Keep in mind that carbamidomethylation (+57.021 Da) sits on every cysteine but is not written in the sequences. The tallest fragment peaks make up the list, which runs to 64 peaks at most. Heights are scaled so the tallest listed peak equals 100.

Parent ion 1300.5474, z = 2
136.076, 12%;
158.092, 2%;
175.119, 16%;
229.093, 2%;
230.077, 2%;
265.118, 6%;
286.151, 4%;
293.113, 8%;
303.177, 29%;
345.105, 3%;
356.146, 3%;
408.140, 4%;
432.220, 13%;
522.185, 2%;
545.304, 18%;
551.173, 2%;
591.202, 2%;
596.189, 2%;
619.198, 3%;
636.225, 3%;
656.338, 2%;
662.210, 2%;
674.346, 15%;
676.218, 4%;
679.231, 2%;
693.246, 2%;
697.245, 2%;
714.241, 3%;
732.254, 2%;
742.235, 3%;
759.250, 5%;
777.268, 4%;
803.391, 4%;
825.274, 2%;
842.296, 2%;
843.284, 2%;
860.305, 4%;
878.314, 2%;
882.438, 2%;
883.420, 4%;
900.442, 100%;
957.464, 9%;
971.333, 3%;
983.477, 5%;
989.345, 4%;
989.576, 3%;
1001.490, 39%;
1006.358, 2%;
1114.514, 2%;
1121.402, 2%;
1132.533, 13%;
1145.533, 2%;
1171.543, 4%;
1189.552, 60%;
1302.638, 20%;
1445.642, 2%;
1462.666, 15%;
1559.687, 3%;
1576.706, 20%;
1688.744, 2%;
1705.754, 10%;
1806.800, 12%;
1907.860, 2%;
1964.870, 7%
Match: YEDNNGTTENCLGMTPEELEQR
Assignment confidence: 99%
Formula: C104H162N30O44S2; Bonds covered: 20 of 21
Fragment assignments: 136.08 (imm. Y); 158.09 (y1-NH3); 175.12 (y1); 229.09 (int NN); 230.08 (int DN); 265.12 (a2); 286.15 (y2-NH3); 293.11 (b2); 303.18 (y2); 356.15 (int PEE); 408.14 (b3); 432.22 (y3); 522.19 (b4); 545.30 (y4); 619.20 (b5-NH3); 636.23 (b5); 656.34 (y5-H2O); 674.35 (y5); 676.22 (b6-NH3); 693.25 (b6); 777.27 (b7-NH3); 803.39 (y6); 878.31 (b8-NH3); 882.44 (y7-H2O); 883.42 (y7-NH3); 900.44 (y7); 983.48 (y8-H2O); 1001.49 (y8); 1114.51 (y9-H2O); 1121.40 (b10-NH3); 1132.53 (y9); 1171.54 (y10-H2O); 1189.55 (y10); 1302.64 (y11); 1445.64 (y12-NH3); 1462.67 (y12); 1559.69 (y13-NH3); 1576.71 (y13); 1705.75 (y14); 1806.80 (y15); 1907.86 (y16); 1964.87 (y17)

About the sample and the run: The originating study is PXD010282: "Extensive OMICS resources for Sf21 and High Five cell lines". Species listed for the study: Spodoptera frugiperda and Trichoplusia ni. The sample: strain: Sf21; material: cells; extract: tryptic peptides, high pH reversed-phase prefractionated; method: MaxQuant Andromeda peak list, HCD FTMS. Proteolysis: trypsin. These are deconvoluted peaks, so an ion of higher charge, the precursor included, can appear at its 1+ m/z.